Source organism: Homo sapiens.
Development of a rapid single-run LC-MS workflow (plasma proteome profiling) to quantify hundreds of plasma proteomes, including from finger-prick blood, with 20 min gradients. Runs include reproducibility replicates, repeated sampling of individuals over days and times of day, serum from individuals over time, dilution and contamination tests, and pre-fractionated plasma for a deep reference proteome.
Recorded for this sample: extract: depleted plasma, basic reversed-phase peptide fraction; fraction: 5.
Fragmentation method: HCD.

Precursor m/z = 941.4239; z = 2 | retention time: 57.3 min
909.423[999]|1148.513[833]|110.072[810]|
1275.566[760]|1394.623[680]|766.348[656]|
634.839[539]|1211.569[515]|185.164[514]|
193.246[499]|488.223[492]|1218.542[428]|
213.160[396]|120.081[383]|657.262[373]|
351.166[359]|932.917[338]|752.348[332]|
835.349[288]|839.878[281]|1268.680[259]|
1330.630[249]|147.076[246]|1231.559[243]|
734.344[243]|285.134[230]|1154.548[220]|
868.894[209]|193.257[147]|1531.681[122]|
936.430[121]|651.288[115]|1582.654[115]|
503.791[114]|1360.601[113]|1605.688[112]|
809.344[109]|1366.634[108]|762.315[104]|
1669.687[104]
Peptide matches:
1) IVSSAM[Oxidation]EPDREYHFGQ	99%
Modified residues: oxidation on M6; Elemental formula: C81H120N22O28S; Mass error: -1.6 ppm; Explained intensity: 66%; Backbone bonds with an ion: 9 of 15; Protein: Complement factor H (CFH, P08603); Protein positions: 157-172; Organism: Homo sapiens; Order not shown by the fragments: I1-V2, S4-E7, P8-D9, R10-E11
Marked peaks: 909.423 [p-CH4SO²⁺]; 1148.513 [y9]; 110.072 [immonium H]; 1394.623 [b12]; 766.348 [b13²⁺]; 185.164 [a2]; 488.223 [y4]; 213.160 [b2]; 120.081 [immonium F]; 351.166 [y3]; 932.917 [p-NH3²⁺]; 835.349 [y14²⁺]; 839.878 [b14²⁺]; 1330.630 [b12-CH4SO]; 147.076 [y1]; 1231.559 [b11]; 734.344 [b7]; 285.134 [internal HF]; 1531.681 [b13]; 936.430 [y7]; 651.288 [y5]; 1582.654 [y13]; 1605.688 [y14-CH4SO]; 1366.634 [a12]; 762.315 [y6-H2O]; 1669.687 [y14]